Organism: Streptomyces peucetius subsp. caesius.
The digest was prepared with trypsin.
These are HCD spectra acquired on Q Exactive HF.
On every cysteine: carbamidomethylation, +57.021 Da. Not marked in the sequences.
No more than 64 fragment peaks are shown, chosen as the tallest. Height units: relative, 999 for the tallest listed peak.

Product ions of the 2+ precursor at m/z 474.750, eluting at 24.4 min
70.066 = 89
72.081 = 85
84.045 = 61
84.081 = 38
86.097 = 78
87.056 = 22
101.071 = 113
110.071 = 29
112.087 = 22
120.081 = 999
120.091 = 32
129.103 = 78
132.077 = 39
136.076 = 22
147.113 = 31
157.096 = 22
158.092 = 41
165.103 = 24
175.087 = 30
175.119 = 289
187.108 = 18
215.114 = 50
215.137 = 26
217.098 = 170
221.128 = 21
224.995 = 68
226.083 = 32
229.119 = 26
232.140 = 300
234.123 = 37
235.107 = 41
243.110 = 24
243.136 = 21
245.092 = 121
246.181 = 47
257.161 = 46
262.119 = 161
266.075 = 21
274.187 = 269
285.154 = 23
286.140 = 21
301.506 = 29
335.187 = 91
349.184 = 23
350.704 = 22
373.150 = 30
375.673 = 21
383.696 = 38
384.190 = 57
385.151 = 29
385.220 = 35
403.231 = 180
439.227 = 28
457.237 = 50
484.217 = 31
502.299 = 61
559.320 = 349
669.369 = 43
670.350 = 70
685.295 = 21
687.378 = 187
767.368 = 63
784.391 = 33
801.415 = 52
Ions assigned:
y1	175.119
y2	274.187
y3	403.231
y4	502.299
y5	559.320
y6	687.378
y7	801.415
b2	262.119
y1-NH3	158.092
y2-NH3	257.161
y3-H2O	385.220
y4-NH3^2+	243.136
y6-H2O	669.369
y6-NH3	670.350
y6-H2O^2+	335.187
y7-NH3	784.391
b2-NH3	245.092
b3-NH3	373.150
a2	234.123
int GV-CO	129.103
int GV	157.096
int NQ-CO	215.114
int VE	229.119
int NQ	243.110
int QGV	285.154
int GVE	286.140
immonium V	72.081
immonium E-H2O	84.045
immonium N	87.056
immonium Q	101.071
immonium R-NH3	112.087
immonium F	120.081
What it could be:
1. FNQGVEVR (99%)
Mods: none | Calculated mass: 947.4825 Da | Share of listed intensity explained: 70% | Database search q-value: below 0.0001 | Source protein: 3-phosphoshikimate 1-carboxyvinyltransferase (aroA, A0ABY6IEF2) | Location: 203-210 | Species: Streptomyces peucetius | Residues whose order the peaks leave open: none